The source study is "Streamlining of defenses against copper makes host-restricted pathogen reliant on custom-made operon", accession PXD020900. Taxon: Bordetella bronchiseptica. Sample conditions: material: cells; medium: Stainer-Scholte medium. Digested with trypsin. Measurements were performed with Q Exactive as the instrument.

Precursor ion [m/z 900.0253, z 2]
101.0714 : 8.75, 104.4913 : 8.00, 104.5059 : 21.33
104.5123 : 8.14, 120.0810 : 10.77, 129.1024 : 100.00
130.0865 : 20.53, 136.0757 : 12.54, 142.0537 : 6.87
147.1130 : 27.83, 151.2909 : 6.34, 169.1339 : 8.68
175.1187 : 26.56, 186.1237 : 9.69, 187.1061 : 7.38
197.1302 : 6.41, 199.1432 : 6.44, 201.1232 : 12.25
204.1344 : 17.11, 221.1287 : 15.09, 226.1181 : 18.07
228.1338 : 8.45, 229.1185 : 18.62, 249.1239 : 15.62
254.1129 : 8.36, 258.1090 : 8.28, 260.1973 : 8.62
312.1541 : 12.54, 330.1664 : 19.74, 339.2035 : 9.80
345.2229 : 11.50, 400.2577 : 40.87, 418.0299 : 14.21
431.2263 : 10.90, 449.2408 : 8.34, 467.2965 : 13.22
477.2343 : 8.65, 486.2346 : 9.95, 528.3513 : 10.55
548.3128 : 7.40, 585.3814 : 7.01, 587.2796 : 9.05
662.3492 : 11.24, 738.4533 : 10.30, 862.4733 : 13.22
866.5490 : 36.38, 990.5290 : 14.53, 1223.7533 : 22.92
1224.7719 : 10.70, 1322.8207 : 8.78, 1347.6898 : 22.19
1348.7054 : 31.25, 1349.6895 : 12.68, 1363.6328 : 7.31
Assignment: VETFVTAGKPGAIKPVGK (confidence 99%)
Modifications: none | Formula: C83H139N21O23 | Monoisotopic mass: 1798.0353 Da | Matched intensity: 53% | Backbone bonds with an ion: 9 of 17 | Protein match: PF10670 domain protein (L490_3120, A0ABR4RAD0) | Protein's organism: Bordetella bronchiseptica | Observed mass: 1798.036 Da | Residues the ladder does not order: V1-E2, T6-K9, P10-I13, P15-V16
Matched peaks: immonium F (120.08); y(1)-H2O (129.10); y(1)-NH3 (130.09); y(1) (147.11); y(2)-H2O (186.12); y(2)-NH3 (187.11); a(2) (201.12); y(2) (204.13); int. PGA (226.12); b(2) (229.12); b(3)-H2O (312.15); b(3) (330.17); int. PGAI (339.20); y(4) (400.26); a(4) (449.24); int. PGAIK (467.30); b(4) (477.23); y(5) (528.35); y(9) (866.55); y(13) (1223.75); y(14) (1322.82)